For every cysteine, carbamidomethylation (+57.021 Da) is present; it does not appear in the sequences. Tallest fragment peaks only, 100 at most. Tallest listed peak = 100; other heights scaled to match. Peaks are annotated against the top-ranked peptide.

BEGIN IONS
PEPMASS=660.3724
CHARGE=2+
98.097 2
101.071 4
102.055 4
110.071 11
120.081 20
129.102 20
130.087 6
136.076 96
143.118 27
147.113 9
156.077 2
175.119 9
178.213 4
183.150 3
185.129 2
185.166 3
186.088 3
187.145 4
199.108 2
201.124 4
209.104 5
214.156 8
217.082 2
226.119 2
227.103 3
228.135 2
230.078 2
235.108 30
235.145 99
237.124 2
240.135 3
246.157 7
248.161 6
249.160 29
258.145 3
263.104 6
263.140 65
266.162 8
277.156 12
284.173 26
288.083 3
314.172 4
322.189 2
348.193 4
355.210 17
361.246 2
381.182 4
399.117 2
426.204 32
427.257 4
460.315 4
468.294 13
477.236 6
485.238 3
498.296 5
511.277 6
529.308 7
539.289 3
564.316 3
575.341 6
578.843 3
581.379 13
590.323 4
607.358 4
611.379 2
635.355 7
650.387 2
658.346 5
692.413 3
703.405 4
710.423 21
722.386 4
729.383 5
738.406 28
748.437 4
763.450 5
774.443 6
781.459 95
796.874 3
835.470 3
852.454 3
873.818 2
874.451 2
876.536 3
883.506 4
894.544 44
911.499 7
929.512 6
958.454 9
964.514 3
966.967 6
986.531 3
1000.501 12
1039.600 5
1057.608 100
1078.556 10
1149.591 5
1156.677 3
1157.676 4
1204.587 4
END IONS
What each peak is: none
Top candidate: unidentified
Precursor neutral mass: 1318.730 Da

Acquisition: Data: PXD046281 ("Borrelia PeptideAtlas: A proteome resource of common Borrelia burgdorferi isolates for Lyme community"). The sample comes from Borreliella burgdorferi. Recorded for this sample: run type: fraction series; strain: B31-5A4; extract: total proteome, high pH reversed-phase fractionation; fraction: fraction 13.